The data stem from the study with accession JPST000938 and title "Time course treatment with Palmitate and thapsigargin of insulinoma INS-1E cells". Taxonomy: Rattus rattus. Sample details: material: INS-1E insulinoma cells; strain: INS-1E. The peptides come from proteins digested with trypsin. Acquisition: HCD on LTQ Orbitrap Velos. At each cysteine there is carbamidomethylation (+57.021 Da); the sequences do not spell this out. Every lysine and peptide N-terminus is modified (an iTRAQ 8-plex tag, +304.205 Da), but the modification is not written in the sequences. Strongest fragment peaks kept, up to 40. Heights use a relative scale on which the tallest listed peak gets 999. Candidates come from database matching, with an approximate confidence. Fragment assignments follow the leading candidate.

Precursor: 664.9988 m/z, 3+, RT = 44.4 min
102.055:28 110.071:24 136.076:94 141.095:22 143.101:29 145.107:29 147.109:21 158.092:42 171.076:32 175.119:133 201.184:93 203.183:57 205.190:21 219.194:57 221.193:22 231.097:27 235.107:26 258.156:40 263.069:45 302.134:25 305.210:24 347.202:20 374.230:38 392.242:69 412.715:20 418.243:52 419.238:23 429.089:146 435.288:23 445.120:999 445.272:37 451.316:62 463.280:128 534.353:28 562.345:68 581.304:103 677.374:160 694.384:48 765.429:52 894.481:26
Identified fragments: y1 +R at 175.119 | y3 +AT at 347.202 | y4 +A at 418.243 | y5 +Y at 581.304 | y6 +L at 694.384 | y7 +A at 765.429 | y8 +E at 894.481 | b1 +S at 392.242 | b2 +A at 463.280 | b3 +V at 562.345 | b4 +D at 677.374 | y1-NH3 at 158.092 | y2-H2O at 258.156 | b2-H2O at 445.272 | a2 at 435.288 | a3 at 534.353 | internal TEA at 302.134 | imm. E at 102.055 | imm. Y at 136.076 | cleaved tag at 305.210
Peptide: SAVDM(ox)SSTEALYAATR 0.99
Molecular formula: C76[13C]7H137N22[15N]O31S | Theoretical neutral mass: 1991.9777 Da | Precursor error: -1.6 ppm | Backbone bonds with an ion: 11 of 15 | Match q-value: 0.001 | Protein: Glutamyl-tRNA(Gln) amidotransferase subunit A, mitochondrial (Qrsl1, Q5FWT5) | Order not shown by the fragments: M5-T8, A14-T15